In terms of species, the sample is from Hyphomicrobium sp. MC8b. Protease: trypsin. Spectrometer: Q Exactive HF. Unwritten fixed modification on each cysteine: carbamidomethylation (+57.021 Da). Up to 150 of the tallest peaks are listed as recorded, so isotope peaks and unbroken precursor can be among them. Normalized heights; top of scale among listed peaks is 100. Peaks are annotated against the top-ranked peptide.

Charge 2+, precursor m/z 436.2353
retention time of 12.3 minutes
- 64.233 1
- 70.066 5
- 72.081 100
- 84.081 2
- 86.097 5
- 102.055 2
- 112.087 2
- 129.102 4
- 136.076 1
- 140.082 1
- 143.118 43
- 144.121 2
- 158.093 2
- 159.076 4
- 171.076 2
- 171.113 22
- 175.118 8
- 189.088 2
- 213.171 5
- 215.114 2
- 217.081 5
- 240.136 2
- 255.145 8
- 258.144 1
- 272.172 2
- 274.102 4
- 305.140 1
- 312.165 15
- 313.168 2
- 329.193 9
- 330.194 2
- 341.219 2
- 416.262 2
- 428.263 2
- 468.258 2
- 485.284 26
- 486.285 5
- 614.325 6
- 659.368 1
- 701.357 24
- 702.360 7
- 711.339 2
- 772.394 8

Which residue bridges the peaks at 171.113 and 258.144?
The residue matching the gap of 87.031 is serine (S), residue mass 87.032.

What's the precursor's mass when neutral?
The expression (m/z − 1.00728) × 2 evaluates to 870.456 Da.

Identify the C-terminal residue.
R, arginine.

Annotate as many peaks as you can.
* 175.118 = y1+
* 272.172 = y2+
* 329.193 = y3+
* 428.263 = y4+
* 485.284 = y5+
* 614.325 = y6+
* 701.357 = y7+
* 772.394 = y8+
* 171.113 = b2+
* 258.144 = b3+
* 158.093 = y1-NH3+
* 255.145 = y2-NH3+
* 312.165 = y3-NH3+
* 468.258 = y5-NH3+
* 240.136 = b3-H2O+
* 143.118 = a2+
* 159.076 = int(AS)
* 189.088 = int(SQ[Deamidated]-CO)
* 217.081 = int(SQ[Deamidated])
* 274.102 = int(SQ[Deamidated]G)
* 70.066 = imm(P)
* 72.081 = imm(V)
* 112.087 = imm(R-NH3)
* 144.121 = a2+ iso1
* 313.168 = y3-NH3+ iso1
* 330.194 = y3+ iso1
* 486.285 = y5+ iso1
* 702.360 = y7+ iso1

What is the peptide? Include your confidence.
1. VASQ[Deamidated]GVGPR | 99%

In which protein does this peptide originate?
Glucose-6-phosphate isomerase (SAMN04488557_2611, A0A1I7NLN8, Hyphomicrobium facile), residues 346 to 354.

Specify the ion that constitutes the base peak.
Peak at m/z 72.081, assigned imm(V): the immonium ion of valine.

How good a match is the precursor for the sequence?
m/z calculated: 436.2352. Resulting error: +0.1 ppm.